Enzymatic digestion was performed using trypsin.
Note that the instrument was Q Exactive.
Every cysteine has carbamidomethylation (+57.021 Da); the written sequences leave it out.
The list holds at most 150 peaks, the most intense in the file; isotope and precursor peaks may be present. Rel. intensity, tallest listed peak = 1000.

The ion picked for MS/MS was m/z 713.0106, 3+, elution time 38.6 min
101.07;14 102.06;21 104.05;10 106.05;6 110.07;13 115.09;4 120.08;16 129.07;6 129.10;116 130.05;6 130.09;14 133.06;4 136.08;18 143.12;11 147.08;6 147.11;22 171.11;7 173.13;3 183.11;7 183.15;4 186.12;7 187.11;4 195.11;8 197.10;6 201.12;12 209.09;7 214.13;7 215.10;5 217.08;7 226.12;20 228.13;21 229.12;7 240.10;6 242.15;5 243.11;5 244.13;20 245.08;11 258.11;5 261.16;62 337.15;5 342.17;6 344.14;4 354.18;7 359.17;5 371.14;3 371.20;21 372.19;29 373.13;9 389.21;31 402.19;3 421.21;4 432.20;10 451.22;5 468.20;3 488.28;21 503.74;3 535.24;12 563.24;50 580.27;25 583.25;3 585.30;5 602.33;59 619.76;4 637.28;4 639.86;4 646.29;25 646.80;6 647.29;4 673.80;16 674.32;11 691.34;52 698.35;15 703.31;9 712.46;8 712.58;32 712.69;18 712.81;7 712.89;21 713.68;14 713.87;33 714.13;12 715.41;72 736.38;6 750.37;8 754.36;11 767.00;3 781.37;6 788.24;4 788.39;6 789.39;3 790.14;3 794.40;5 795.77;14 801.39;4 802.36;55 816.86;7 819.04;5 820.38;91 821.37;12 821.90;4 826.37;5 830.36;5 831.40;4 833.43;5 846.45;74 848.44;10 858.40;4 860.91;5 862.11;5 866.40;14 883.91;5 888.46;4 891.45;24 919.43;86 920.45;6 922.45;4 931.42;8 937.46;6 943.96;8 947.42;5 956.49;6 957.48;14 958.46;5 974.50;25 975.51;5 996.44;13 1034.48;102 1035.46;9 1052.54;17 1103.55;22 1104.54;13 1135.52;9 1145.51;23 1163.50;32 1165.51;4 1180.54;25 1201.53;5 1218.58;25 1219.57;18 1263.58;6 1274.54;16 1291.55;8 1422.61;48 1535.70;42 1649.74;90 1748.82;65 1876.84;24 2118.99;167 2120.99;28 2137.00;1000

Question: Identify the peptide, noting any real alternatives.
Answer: GRMSMKEVDEQMLNVQNK
Assignment confidence: 99%

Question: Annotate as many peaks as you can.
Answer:
y1	147.11
y2	261.16
y3	389.21
y3(2+)	195.11
y4	488.28
y5	602.33
y6	715.41
y7	846.45
y8	974.50
y9	1103.55
y10	1218.58
b2	214.13
b4	432.20
b5	563.24
b6	691.34
b7	820.38
b9	1034.48
b11(2+)	646.29
b12	1422.61
b13	1535.70
b14	1649.74
b15	1748.82
b16	1876.84
y1-H2O	129.10
y1-NH3	130.09
y2-NH3	244.13
y3-H2O	371.20
y3-NH3	372.19
y5-NH3	585.30
y8-NH3	957.48
b2-NH3	197.10
b6-NH3	674.32
b7-H2O	802.36
b8-H2O(2+)	451.22
b10-H2O	1145.51
b11-NH3	1274.54
b11-H2O(2+)	637.28
b14-NH3(2+)	816.86
b15-NH3(2+)	866.40
a5	535.24
prec	2137.00
internal-VD-CO	187.11
internal-EV-CO	201.12
internal-VD	215.10
internal-DE-CO	217.08
internal-LN	228.13
internal-EV	229.12
internal-EQ-H2O	240.10
internal-QN	243.11
internal-DE	245.08
internal-EQ	258.11
internal-EVD	344.14
internal-MLN	359.17
internal-DEQ	373.13
imm E	102.06
imm M	104.05
b11(2+) isotope	646.80
y8 isotope	975.51